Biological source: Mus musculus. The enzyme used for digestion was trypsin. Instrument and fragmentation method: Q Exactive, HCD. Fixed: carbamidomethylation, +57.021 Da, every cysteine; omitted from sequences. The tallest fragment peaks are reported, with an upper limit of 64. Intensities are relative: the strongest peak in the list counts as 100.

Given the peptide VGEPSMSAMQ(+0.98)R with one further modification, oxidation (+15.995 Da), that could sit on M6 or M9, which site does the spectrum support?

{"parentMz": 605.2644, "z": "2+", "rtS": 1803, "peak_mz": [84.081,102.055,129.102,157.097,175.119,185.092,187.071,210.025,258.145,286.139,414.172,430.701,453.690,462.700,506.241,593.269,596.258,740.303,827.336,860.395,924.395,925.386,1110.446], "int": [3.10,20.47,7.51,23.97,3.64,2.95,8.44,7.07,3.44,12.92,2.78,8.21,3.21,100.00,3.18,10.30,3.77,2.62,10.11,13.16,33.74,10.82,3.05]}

y4 at 506.241 and y5 at 593.269 can be matched with the modification on M6, but not with it on M9. The location is M6: VGEPSM(+15.99)SAMQ(+0.98)R.

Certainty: 0.95
Peak labels: 102.055 = immonium E, 129.102 = a2, 157.097 = b2, 175.119 = y1, 185.092 = int(PS), 187.071 = int(GE), 258.145 = a3, 286.139 = b3, 414.172 = y7++, 430.701 = y8-CH4SO++, 453.690 = y8-H2O++, 462.700 = y8++, 506.241 = y4, 593.269 = y5, 596.258 = p-H2O++, 740.303 = y6, 827.336 = y7, 860.395 = y8-CH4SO, 924.395 = y8, 1110.446 = y10